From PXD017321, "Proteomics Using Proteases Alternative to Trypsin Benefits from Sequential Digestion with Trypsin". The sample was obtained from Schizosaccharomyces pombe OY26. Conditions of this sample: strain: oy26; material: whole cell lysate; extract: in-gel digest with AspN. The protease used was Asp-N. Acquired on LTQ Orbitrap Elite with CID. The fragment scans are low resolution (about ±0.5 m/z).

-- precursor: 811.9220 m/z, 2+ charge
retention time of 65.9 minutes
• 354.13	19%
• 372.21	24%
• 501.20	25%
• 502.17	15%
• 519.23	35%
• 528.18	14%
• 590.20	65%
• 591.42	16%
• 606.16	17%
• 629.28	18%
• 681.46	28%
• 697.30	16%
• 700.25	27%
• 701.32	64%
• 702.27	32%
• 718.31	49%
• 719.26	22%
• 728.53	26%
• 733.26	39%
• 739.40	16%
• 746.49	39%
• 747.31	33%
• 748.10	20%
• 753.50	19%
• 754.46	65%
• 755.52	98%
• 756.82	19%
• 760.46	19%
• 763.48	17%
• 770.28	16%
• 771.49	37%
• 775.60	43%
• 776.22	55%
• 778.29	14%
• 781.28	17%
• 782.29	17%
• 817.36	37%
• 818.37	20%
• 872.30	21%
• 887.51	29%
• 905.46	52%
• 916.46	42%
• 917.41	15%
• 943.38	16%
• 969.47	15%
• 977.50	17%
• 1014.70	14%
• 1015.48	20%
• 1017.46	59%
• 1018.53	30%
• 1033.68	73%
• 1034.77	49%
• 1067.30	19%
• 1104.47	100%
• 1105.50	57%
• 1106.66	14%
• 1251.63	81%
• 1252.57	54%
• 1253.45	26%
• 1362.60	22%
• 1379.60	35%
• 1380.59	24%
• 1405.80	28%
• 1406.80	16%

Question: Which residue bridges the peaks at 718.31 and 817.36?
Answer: The residue mass of valine (V) is 99.07, which matches the gap of 99.05.

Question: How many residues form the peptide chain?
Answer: Number of residues: 15.

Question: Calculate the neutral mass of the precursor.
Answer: Take the m/z, subtract 1.00728, multiply what remains by 2, and you get 1621.829 Da.

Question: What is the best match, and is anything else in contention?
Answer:
  DKQFSTVVQGSIDKA (prob. 99%)

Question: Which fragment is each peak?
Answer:
354.13	b3-H2O
372.21	b3
501.20	b4-H2O
519.23	b4
590.20	y6
606.16	b5
681.46	y13-H2O++
718.31	y7
719.26	y7 iso1
754.46	y14++
817.36	y8
818.37	y8 iso1
887.51	b8-H2O
905.46	b8
916.46	y9
917.41	y9 iso1
1015.48	b9-H2O
1017.46	y10
1018.53	y10 iso1
1104.47	y11
1105.50	y11 iso1
1251.63	y12
1252.57	y12 iso1
1362.60	y13-NH3
1379.60	y13
1380.59	y13 iso1

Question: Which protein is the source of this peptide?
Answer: Probable acetyl-coenzyme A synthetase (SPCC191.02c, P78773), residues 61 to 75.

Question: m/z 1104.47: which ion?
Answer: m/z 1104.47 represents y11, namely the last 11 residues (STVVQGSIDKA), charge 1+.

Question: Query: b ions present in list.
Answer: b3, b4, b5 and b8.

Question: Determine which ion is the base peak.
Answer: At m/z 1104.47 the ion is y11, which denotes the last 11 residues (STVVQGSIDKA), charge 1+.